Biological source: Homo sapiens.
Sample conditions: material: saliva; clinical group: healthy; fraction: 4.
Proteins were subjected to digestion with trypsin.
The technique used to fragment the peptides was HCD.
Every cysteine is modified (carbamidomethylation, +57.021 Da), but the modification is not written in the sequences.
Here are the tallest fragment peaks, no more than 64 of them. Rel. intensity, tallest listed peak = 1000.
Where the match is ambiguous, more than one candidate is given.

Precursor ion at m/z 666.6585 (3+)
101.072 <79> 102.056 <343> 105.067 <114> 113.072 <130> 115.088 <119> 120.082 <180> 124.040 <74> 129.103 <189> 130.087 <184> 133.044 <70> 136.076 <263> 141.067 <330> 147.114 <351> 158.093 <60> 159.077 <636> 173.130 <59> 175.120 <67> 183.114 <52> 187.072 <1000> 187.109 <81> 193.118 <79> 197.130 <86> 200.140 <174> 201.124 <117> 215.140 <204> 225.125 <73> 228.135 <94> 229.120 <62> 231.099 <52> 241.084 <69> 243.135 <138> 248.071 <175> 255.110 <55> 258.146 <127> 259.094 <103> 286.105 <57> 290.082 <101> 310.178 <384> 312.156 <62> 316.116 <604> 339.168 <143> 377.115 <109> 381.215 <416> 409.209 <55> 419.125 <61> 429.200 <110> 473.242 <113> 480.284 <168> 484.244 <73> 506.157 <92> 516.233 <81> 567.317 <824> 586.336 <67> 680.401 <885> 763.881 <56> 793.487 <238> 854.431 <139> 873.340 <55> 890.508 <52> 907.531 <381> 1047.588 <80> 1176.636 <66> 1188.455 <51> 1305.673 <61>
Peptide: GEELSCEER(cit)NLLSVAYK
Posterior probability: 85%
Alternatives: GEELSCEERN(deam)LLSVAYK (prob. 15%)
Calculated monoisotopic mass: 1996.9412 Da
Precursor error: +6.2 ppm
Matched intensity: 81%
Backbone bonds with an ion: 12 of 16
Protein: 14-3-3 protein sigma (SFN, P31947)
Protein positions: 33-49
Taxon: Homo sapiens
Fragment annotation for the leading candidate: imm E = 102.056, y1-H2O = 129.103, y1-NH3 = 130.087, imm C(cam) = 133.044, imm Y = 136.076, y1 = 147.114, a2 = 159.077, LS-CO internal = 173.130, LS-H2O internal = 183.114, b2 = 187.072, SV internal = 187.109, NL-CO internal = 200.140, LS internal = 201.124, EL-CO internal = 215.140, EL-H2O internal = 225.125, NL internal = 228.135, EE-CO internal = 231.099, EE-H2O internal = 241.084, EL internal = 243.135, SC internal = 248.071, SVA internal = 258.146, EE internal = 259.094, CE internal = 290.082, y2 = 310.178, b3 = 316.116, SCE internal = 377.115, y3 = 381.215, CEE internal = 419.125, b4 = 429.200, y4 = 480.284, SCEE internal = 506.157, b5 = 516.233, y5 = 567.317, y6 = 680.401, y7 = 793.487, y8-NH3 = 890.508, y8 = 907.531, y9-NH3 = 1047.588, y10-NH3 = 1176.636, b10-NH3 = 1188.455, y11-NH3 = 1305.673